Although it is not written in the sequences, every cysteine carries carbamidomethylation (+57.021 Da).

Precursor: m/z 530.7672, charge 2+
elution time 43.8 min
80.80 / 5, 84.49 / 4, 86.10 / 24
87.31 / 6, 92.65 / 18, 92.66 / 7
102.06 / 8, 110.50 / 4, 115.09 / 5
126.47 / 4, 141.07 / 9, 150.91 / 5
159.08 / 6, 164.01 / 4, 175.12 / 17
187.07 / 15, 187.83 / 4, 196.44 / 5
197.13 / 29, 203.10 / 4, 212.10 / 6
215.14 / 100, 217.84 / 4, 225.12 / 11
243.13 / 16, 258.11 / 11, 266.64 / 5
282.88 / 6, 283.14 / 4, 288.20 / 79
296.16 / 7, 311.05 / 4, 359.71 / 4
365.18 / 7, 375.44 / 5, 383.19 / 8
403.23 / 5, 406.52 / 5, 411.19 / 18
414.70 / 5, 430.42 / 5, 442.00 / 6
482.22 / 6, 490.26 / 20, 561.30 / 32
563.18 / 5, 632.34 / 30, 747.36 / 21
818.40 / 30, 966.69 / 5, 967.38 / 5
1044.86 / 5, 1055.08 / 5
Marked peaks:
175.12 → y1
288.20 → y2
403.23 → y3
490.26 → y4
561.30 → y5
632.34 → y6
747.36 → y7
818.40 → y8
243.13 → b2
365.18 → y7-H2O++
225.12 → b2-H2O
296.16 → b3-H2O
411.19 → b4-H2O
482.22 → b5-H2O
102.06 → a1
215.14 → a2
141.07 → int. AS-H2O
159.08 → int. AS
187.07 → int. AD
258.11 → int. ADA
86.10 → imm L/I
Peptide: ELADAASDLR, very high, 99%
PTMs: none
Elemental formula: C43H73N13O18
Share of listed intensity explained: 71%
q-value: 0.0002
Taxon: Sparus aurata
Order taken from the database: E1-L2

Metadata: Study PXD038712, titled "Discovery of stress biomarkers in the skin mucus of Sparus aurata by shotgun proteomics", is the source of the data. Sample organism: Sparus aurata. Conditions of this sample: material: skin mucus; treatment: hypoxia. Protein cleavage by trypsin. Instrument: Q Exactive.